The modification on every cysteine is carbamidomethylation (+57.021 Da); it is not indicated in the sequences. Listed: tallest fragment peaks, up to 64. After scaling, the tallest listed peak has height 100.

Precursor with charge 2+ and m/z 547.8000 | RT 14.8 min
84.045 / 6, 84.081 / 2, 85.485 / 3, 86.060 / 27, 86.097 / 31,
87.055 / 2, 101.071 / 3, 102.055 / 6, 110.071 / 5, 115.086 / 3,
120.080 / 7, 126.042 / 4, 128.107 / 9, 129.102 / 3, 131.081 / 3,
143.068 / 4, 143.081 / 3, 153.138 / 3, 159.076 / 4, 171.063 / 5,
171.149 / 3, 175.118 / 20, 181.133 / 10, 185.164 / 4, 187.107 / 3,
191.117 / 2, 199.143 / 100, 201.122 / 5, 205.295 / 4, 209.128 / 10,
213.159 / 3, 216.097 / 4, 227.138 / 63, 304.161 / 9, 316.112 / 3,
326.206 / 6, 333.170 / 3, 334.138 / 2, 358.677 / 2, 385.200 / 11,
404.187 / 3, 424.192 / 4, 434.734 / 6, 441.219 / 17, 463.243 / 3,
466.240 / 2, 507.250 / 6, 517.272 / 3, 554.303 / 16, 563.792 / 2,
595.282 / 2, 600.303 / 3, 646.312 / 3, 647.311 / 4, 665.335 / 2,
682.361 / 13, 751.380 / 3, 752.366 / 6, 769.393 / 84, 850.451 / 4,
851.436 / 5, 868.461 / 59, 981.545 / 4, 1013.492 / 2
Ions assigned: y1 +R (175.118), y2 +E (304.161), y3 +H (441.219), y4 +L (554.303), y5 +Q (682.361), y6 +S (769.393), y6^2 (385.200), y7 +V (868.461), y7^2 (434.734), y8 +L (981.545), b2 +(ac)-AL (227.138), b3 +V (326.206), y3-17 (424.192), y5-17 (665.335), y5-17^2 (333.170), y6-18 (751.380), y6-17 (752.366), y7-18 (850.451), y7-17 (851.436), b2-18 (209.128), a1 (86.060), a2 (199.143), int LV-28 (185.164), int VS (187.107), int LV (213.159), int SQ (216.097), int SQLH (466.240), imm E-18 (84.045), imm L/I (86.097), imm Q (101.071), imm E (102.055), imm H (110.071)
Best candidate: (ac)-ALVSQLHER, moderate
Measured neutral mass: 1093.585 Da

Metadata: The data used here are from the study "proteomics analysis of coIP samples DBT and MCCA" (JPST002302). Derived from Mus musculus. The digest was prepared with trypsin. Spectra were acquired by HCD fragmentation; the instrument was Q Exactive.